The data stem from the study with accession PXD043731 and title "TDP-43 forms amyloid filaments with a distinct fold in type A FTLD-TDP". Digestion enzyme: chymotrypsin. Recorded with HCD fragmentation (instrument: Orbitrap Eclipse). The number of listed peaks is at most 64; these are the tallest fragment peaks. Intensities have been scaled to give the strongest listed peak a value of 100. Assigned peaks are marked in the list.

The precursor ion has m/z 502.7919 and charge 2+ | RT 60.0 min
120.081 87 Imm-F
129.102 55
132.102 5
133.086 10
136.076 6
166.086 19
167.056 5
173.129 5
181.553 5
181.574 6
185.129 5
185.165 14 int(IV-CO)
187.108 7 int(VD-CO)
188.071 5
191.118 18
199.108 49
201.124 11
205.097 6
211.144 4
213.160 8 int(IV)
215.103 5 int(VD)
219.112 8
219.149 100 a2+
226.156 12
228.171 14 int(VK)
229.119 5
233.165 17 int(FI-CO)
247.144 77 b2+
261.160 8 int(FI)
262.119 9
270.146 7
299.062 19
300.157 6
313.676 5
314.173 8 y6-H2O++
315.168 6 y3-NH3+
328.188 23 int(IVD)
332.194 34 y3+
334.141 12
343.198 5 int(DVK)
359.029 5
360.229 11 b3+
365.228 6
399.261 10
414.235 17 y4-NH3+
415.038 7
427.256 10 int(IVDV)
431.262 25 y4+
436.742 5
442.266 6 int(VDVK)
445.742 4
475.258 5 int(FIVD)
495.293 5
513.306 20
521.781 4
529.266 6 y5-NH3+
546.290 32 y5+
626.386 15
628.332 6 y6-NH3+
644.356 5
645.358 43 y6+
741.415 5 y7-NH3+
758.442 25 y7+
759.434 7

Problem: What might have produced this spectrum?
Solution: VFIVDVKAN (confident, 99%)

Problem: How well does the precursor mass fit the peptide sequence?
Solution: Error -1.0 ppm vs. calculated m/z 502.7924.